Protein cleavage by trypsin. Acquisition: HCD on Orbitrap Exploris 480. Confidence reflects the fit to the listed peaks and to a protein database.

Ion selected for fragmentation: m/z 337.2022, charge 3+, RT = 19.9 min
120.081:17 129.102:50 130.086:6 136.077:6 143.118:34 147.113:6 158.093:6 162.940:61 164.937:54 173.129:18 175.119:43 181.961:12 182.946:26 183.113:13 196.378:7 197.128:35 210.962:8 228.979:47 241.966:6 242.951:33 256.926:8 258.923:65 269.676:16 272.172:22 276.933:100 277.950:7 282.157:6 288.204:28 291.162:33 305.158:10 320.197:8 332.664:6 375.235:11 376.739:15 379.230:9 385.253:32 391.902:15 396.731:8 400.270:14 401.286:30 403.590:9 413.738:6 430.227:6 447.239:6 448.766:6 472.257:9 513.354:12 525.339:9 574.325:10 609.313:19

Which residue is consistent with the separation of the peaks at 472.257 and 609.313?
The gap is 137.056, which matches histidine (H), residue mass 137.059.

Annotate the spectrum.
y1: 175.119
y2: 288.204
y3: 401.286
y4^2: 269.676
b4: 472.257
b5: 609.313
b5^2: 305.158
y1-NH3: 158.093
y6-NH3^2: 396.731
b2-H2O: 183.113
a2: 173.129

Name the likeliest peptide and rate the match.
* SIRDHILR: 0.95

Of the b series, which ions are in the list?
b4 and b5.

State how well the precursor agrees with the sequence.
+1.9 ppm, based on a calculated m/z of 337.2016.

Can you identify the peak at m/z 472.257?
Peak m/z 472.257 -> b4: the first 4 residues (SIRD), charge 1+.